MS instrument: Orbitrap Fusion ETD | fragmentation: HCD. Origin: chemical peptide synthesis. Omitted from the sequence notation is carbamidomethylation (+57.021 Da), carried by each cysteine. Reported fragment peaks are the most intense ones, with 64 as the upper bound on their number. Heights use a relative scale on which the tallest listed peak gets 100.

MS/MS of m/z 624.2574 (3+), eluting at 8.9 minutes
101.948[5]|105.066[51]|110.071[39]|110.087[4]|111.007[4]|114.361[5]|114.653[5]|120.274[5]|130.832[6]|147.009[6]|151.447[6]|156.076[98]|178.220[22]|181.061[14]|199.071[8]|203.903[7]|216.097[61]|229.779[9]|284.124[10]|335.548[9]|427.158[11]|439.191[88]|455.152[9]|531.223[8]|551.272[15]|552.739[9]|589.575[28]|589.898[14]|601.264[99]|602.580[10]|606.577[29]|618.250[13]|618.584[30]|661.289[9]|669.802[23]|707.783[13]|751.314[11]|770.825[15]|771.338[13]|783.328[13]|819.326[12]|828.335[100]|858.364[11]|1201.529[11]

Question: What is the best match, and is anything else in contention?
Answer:
  SQDSDHPPSHDTQPGEH | confident

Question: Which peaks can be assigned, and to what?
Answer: 828.335 y15(2+); 601.264 y11(2+); 156.076 y1; 439.191 y4; 216.097 b2; 110.071 imm. H; 618.584 precursor-17(3+); 669.802 y12(2+); 770.825 y14(2+); 783.328 y7; 771.338 y14(2+)+i; 618.250 precursor-18(3+); 707.783 b13-18(2+); 819.326 y15-18(2+); 1201.529 y11; 284.124 int. PGE; 455.152 int. DSDH; 552.739 y10(2+); 661.289 y12-17(2+); 199.071 b2-17

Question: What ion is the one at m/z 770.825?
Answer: The peak at m/z 770.825 is the ion y14(2+), which here means the last 14 residues (SDHPPSHDTQPGEH), charge 2+.

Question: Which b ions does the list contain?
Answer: b2.

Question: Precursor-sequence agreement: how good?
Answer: With a calculated m/z of 624.2577, the error comes to -0.5 ppm.